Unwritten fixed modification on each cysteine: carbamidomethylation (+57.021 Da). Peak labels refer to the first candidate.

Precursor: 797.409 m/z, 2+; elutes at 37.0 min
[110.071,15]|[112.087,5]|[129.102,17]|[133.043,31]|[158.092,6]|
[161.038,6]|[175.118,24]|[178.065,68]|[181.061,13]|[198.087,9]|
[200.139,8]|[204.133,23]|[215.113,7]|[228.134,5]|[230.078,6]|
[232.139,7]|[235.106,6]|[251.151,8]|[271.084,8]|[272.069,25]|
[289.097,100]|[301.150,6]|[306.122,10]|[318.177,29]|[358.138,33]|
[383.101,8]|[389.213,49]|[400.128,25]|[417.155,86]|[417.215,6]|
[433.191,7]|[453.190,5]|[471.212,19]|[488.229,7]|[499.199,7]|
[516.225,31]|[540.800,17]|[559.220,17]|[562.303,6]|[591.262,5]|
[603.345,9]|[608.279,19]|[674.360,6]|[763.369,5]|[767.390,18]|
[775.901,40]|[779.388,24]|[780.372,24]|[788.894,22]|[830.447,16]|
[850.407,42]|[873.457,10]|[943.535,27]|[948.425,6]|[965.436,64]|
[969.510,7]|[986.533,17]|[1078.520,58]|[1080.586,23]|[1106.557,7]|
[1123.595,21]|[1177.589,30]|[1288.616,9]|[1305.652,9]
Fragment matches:
| m/z | ion |
|---|---|
| 175.118 | y1 |
| 232.139 | y2 |
| 873.457 | y7 |
| 986.533 | y8 |
| 1123.595 | y9 |
| 562.303 | y9(2+) |
| 230.078 | b2 |
| 358.138 | b3 |
| 608.279 | b5 |
| 850.407 | b7 |
| 158.092 | y1-17 |
| 215.113 | y2-17 |
| 969.510 | y8-17 |
| 1106.557 | y9-17 |
| 674.360 | y11-17(2+) |
| 591.262 | b5-17 |
| 788.894 | prec-17(2+) |
| 110.071 | immonium H |
| 112.087 | immonium R-17 |
Ranked matches:
1. NDQLHLENVK[Carbamyl]QGR (leaning, 80%)
2. none of these (doubtful, 20%)

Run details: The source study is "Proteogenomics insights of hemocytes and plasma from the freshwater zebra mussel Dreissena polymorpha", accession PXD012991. The analysed material came from Dreissena polymorpha. Cleavage enzyme: trypsin. Measured on Q Exactive.